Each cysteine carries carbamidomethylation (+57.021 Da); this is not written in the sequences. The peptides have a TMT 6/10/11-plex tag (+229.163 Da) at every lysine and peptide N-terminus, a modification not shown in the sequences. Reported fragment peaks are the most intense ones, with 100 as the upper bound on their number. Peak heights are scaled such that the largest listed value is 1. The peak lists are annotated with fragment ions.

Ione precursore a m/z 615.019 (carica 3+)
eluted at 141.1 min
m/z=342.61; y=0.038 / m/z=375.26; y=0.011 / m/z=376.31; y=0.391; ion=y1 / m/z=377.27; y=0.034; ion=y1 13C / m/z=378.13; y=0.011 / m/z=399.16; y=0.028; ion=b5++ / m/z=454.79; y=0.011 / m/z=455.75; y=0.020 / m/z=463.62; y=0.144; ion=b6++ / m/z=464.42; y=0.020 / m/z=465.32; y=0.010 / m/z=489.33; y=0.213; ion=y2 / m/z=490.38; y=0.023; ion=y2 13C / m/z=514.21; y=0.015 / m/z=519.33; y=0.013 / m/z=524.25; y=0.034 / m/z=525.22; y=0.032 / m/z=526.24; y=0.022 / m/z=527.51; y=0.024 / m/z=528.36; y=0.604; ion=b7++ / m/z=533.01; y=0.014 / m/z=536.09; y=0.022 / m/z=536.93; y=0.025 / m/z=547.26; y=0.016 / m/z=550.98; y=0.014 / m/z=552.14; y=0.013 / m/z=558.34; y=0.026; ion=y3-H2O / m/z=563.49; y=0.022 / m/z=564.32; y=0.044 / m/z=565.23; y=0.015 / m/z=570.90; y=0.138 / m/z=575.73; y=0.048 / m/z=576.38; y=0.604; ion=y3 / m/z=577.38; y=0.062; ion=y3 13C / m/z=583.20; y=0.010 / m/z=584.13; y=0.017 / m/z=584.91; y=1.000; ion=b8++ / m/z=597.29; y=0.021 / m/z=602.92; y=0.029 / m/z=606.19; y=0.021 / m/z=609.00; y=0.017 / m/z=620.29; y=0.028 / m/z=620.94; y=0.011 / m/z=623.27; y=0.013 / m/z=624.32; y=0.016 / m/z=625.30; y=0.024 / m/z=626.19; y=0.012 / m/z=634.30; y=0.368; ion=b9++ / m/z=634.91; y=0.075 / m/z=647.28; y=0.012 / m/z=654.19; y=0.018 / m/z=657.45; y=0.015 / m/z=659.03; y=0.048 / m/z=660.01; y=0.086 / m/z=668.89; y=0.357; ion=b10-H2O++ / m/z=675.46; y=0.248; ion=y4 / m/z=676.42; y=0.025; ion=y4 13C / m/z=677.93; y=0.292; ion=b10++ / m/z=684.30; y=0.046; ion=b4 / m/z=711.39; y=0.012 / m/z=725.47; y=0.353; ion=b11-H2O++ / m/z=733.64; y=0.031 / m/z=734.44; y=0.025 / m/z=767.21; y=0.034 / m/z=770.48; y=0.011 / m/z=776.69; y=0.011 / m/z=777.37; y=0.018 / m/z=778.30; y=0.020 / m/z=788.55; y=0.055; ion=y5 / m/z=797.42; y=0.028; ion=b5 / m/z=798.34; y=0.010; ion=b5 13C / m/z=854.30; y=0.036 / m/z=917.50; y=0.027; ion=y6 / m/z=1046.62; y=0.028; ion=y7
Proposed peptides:
#1 AMDHIEELVSLK (very strong, 99%)
PTMs: only the fixed ones
Molecular formula: C76[13C]8H141N17[15N]2O24S
Calculated mass: 1842.0327 Da
Intensity explained: 79%
Cleavages seen: 8 of 11
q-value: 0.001
Source protein: Vacuolar protein sorting-associated protein 8 homolog (VPS8, Q8N3P4)
Location: 961-972
Precursor neutral mass: 1842.035 Da

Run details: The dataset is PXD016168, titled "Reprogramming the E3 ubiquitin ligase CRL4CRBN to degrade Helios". The biological material was derived from Homo sapiens. Sample conditions: run type: fraction series; strain: Jurkat; material: cells; health: T-cell acute lymphoblastic leukemia cell line; time: 4 hours; tmt channels: vehicle (DMSO) x3, ALV1 1 µM, ALV2 1 µM; fraction: 1. The proteins had been digested by trypsin. For these measurements the instrument was Orbitrap Fusion Lumos and fragmentation was done by CID. Expect fragment mass errors of up to 0.5 m/z.